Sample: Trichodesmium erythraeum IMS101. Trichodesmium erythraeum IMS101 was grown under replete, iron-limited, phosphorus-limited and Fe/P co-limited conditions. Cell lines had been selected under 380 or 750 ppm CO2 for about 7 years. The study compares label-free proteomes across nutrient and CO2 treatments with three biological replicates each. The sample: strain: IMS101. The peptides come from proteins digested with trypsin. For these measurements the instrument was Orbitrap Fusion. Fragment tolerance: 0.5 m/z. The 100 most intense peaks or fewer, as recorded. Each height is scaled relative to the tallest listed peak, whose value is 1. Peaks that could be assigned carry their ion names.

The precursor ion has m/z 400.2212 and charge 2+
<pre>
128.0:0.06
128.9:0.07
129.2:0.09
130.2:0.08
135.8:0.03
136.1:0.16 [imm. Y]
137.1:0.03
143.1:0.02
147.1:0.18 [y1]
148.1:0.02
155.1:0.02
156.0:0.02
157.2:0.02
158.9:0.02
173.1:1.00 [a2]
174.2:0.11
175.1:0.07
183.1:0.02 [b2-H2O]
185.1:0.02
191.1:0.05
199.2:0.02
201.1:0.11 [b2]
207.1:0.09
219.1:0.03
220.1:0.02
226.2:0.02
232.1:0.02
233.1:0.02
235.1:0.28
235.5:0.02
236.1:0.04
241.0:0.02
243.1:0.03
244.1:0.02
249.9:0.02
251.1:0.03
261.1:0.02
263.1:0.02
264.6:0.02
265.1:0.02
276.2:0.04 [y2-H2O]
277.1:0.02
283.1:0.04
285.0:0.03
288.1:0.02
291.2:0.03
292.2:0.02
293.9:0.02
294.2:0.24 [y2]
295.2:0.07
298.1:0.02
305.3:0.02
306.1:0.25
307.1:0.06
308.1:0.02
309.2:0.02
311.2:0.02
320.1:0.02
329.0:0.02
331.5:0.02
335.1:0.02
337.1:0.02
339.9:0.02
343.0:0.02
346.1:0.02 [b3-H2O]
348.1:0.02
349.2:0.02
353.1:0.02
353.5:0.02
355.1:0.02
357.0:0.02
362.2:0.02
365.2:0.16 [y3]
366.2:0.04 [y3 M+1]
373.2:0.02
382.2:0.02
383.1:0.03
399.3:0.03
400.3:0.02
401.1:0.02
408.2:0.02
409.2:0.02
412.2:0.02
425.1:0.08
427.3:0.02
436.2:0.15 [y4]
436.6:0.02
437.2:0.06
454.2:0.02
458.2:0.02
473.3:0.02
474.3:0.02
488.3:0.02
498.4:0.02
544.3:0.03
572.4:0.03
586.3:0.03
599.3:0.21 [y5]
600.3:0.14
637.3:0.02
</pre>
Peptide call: SIYAAFK [0.99]
Formula: C39H58N8O10; Monoisotopic mass: 798.4276 Da; Share of listed intensity explained: 43%; Backbone bonds with an ion: 5 of 6; Precursor neutral mass: 798.428 Da